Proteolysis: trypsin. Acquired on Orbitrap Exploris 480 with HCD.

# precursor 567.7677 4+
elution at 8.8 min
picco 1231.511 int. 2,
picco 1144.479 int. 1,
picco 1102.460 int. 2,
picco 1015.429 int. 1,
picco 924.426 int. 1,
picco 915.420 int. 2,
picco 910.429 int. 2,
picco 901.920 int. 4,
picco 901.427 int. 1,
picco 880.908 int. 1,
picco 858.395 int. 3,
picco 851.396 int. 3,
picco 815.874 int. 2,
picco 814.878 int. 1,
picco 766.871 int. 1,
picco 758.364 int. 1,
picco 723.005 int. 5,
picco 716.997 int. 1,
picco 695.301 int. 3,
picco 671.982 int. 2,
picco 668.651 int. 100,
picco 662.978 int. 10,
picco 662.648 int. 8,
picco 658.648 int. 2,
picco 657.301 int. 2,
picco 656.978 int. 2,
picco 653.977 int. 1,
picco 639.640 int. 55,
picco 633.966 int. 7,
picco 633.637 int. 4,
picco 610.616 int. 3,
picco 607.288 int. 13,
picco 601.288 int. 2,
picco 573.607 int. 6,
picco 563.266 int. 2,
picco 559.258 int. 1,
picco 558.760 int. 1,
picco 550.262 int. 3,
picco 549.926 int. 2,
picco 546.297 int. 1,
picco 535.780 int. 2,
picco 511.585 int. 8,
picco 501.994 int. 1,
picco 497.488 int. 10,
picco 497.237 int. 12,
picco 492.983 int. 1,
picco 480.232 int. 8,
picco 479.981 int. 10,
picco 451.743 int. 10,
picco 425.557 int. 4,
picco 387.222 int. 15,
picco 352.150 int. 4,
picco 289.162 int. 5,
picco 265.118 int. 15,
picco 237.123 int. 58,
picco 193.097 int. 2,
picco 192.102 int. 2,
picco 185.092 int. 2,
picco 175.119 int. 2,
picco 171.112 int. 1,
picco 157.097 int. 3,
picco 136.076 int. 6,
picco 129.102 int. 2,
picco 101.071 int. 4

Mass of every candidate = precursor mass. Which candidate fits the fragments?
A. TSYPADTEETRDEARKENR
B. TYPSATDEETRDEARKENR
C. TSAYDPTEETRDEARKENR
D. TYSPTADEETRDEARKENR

TYSPTADEETRDEARKENR, candidate D. Series b and y, matched ions: 13 for A, 14 for B, 9 for C and 17 for D.

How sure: secure
Assigned peaks: y17^3 = 668.65, a2 = 237.12, y16^3 = 639.64, b2 = 265.12, y6^2 = 387.22, y15^3 = 607.29, y16^4 = 479.98, y7^2 = 451.74, y16^4 iso1 = 480.23, y12^3 = 511.59, y14^3 = 573.61, immonium Y = 136.08, y18^3 = 723.01, y2 = 289.16, b3 = 352.15, y10^3 = 425.56, y15-17^2 = 901.92, y14-17^2 = 851.40, y13^3 iso1 = 550.26, internal-SP-28 = 157.10, internal-SP = 185.09, y1 = 175.12, y13^3 = 549.93, y13-17^2 = 815.87, y15^2 = 910.43, prec-18^4 = 563.27, y12^2 = 766.87, y12-17^2 = 758.36, y4 = 546.30, y15-18^2 = 901.43